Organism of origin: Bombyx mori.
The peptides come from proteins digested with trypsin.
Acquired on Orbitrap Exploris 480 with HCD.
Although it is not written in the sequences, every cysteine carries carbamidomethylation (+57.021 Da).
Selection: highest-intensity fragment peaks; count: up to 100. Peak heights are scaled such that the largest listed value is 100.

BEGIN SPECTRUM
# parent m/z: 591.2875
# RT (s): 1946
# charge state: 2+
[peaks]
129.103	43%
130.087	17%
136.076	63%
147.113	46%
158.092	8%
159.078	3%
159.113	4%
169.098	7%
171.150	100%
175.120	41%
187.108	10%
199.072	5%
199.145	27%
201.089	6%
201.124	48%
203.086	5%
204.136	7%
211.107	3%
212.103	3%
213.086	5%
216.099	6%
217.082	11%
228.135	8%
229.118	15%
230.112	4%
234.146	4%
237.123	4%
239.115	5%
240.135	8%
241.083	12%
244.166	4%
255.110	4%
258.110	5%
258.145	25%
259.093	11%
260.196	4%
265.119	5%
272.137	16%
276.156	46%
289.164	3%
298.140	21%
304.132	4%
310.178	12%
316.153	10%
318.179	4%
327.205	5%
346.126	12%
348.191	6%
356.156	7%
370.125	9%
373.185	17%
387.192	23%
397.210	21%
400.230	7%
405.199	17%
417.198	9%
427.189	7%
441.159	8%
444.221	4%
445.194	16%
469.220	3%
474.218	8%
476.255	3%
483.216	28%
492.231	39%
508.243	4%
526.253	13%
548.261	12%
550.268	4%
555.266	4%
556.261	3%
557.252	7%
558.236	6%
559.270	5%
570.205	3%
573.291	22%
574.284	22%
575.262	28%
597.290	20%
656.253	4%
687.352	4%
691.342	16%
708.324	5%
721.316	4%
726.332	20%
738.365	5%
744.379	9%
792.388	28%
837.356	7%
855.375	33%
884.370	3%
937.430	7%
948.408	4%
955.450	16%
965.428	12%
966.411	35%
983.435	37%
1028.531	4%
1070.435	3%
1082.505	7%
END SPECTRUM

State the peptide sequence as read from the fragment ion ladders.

The precursor sits at m/z 591.2875 with charge 2+, so the neutral mass is 1180.560 Da.

y series, C-terminal end first, starting from the mass of water plus a proton (19.018):
y1 147.113: +128.095 = K
y2 310.178: +163.065 = Y
y3 397.210: +87.032 = S
y4 526.253: +129.043 = E
y5 597.290: +71.037 = A
y6 726.332: +129.042 = E
y7 855.375: +129.043 = E
y8 983.435: +128.060 = Q
y9 1082.505: +99.070 = V
Gap between the last y ion and the whole peptide (MH+): 99.06 = V

Reading from the N-terminal end, the b series starts at a proton (1.007):
b2 199.145: +198.138 = possibly V + V
b3 327.205: +128.060 = Q

With a calculated mass of 1180.561 Da, VVQEEAESYK is the matched peptide.

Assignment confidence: confident
Annotation: 147.113 (y1), 310.178 (y2), 397.210 (y3), 526.253 (y4), 597.290 (y5), 726.332 (y6), 855.375 (y7), 983.435 (y8), 1082.505 (y9), 199.145 (b2), 327.205 (b3), 129.103 (y1-H2O), 130.087 (y1-NH3), 508.243 (y4-H2O), 708.324 (y6-H2O), 965.428 (y8-H2O), 966.411 (y8-NH3), 483.216 (y8-H2O++), 171.150 (a2), 136.076 (imm(Y))